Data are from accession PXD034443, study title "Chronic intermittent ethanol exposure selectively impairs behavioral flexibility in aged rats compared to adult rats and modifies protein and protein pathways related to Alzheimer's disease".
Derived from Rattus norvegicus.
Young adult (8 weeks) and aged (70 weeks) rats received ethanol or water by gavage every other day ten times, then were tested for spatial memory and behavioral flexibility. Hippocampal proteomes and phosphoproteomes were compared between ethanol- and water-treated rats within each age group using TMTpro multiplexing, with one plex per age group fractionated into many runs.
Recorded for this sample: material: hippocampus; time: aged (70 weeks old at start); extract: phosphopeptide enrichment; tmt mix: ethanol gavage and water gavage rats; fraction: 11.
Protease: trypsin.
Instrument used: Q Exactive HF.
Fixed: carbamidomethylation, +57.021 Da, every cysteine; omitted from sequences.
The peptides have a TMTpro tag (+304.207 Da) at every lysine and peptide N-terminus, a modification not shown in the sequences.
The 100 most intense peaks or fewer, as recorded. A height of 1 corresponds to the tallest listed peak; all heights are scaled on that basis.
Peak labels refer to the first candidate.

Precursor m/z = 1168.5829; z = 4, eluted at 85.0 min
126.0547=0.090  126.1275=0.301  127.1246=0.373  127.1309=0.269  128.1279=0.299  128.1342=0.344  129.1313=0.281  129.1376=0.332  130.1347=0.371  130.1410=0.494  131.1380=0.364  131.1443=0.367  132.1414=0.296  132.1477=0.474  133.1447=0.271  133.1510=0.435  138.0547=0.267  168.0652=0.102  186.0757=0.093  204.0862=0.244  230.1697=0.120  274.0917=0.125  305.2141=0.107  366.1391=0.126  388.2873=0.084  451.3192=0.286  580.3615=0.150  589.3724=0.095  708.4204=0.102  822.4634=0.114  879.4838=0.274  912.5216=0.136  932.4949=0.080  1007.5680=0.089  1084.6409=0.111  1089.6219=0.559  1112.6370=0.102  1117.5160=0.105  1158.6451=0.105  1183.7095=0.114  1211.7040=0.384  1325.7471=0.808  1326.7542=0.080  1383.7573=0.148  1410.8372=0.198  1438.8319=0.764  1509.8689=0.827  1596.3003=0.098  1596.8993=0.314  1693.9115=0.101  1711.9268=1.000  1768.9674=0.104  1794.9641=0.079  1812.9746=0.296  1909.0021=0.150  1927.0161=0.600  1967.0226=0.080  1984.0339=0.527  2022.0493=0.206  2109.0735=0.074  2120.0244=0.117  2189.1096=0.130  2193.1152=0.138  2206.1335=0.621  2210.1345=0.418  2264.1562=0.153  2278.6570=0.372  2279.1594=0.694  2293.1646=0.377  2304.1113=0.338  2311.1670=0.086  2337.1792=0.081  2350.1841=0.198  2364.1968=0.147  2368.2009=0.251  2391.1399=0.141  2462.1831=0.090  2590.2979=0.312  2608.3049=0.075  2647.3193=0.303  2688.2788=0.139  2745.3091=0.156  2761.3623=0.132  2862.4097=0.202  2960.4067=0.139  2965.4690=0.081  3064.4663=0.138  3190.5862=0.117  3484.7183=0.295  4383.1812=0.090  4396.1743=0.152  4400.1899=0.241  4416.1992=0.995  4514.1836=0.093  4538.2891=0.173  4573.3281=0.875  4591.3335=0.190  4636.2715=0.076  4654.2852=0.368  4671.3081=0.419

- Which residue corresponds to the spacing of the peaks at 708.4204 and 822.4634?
  The difference is 114.0430, which corresponds to asparagine (N), residue mass 114.0429.

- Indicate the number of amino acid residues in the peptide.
  Its length is 37 residues.

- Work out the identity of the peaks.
  451.3192: y1 +K, 580.3615: y2 +E, 708.4204: y3 +Q, 822.4634: y4 +N, 879.4838: y5 +G, 1089.6219: y7 +PL, 2120.0244: y15, 2304.1113: y17 +PS, 2391.1399: y18 +S, 2462.1831: y19 +A, 2688.2788: y21 +PE, 2745.3091: y22 +G, 2960.4067: y24 +TN, 589.3724: b2 +QR, 912.5216: b5 +PPE, 1112.6370: b7 +SL, 1211.7040: b8 +V, 1325.7471: b9 +N, 1438.8319: b10 +L, 1509.8689: b11 +A, 1596.8993: b12 +S, 1711.9268: b13 +D, 1812.9746: b14 +T, 1927.0161: b15 +N, 1984.0339: b16 +G, 2210.1345: b18 +PE, 2368.2009: b20 +AS, 2965.4690: b25, 3190.5862: b27 +PQ, 1158.6451: y8-H3PO4, 1383.7573: y10-H3PO4, 2022.0493: y15-H3PO4, 2109.0735: y16-H3PO4, 2206.1335: y17-H3PO4, 2293.1646: y18-H3PO4, 2364.1968: y19-H3PO4, 2590.2979: y21-H3PO4, 2647.3193: y22-H3PO4, 2761.3623: y23-H3PO4, 2862.4097: y24-H3PO4, 3064.4663: y26-H3PO4, 1693.9115: b13-H2O, 1794.9641: b14-H2O, 1909.0021: b15-H2O, 1967.0226: b16-NH3, 2193.1152: b18-NH3, 2264.1562: b19-NH3, 2350.1841: b20-H2O, 3484.7183: b30-H3PO4, 1084.6409: a7, 1183.7095: a8, 1410.8372: a10, 4671.3081: parent, 305.2141: tag ion, 126.1275: tag reporter, 127.1246: tag reporter, 127.1309: tag reporter, 128.1279: tag reporter, 128.1342: tag reporter, 129.1313: tag reporter, 129.1376: tag reporter, 130.1347: tag reporter, 130.1410: tag reporter, 131.1380: tag reporter, 131.1443: tag reporter, 132.1414: tag reporter, 132.1477: tag reporter, 133.1447: tag reporter, 133.1510: tag reporter, 1326.7542: b9 13C

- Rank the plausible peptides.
  QRPPESLVNLASDTNGPEASPSPCRPQPQS[Phospho]PLGNQEK (prob. 98%)